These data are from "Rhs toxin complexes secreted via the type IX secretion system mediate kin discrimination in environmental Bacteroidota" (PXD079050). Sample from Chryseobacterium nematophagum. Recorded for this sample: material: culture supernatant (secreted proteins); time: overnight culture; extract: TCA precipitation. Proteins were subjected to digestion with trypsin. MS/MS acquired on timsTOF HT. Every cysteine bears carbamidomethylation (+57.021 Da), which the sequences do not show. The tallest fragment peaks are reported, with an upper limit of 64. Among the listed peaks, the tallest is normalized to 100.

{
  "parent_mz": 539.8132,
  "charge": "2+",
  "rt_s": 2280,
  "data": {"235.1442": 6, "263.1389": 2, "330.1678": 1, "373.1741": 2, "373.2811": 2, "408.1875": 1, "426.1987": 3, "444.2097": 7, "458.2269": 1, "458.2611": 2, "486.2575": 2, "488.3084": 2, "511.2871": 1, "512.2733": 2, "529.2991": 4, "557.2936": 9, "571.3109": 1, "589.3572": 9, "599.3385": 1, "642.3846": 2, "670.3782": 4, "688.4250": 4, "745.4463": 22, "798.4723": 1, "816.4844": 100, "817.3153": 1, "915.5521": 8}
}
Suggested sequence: YVAGVTDIIK (almost certain, 99%)
Modified residues: none | Formula: C50H83N11O15 | Calculated mass: 1077.6070 Da | Cleavages seen: 7 of 9 | Precursor neutral mass: 1077.612 Da | Residues the ladder does not order: I8-K10
Fragment matches:
- 235.1442: a2
- 263.1389: b2
- 330.1678: internal-TDI
- 373.1741: internal-GVTD
- 373.2811: y3
- 488.3084: y4
- 589.3572: y5
- 688.4250: y6
- 745.4463: y7
- 798.4723: y8-H2O
- 816.4844: y8
- 915.5521: y9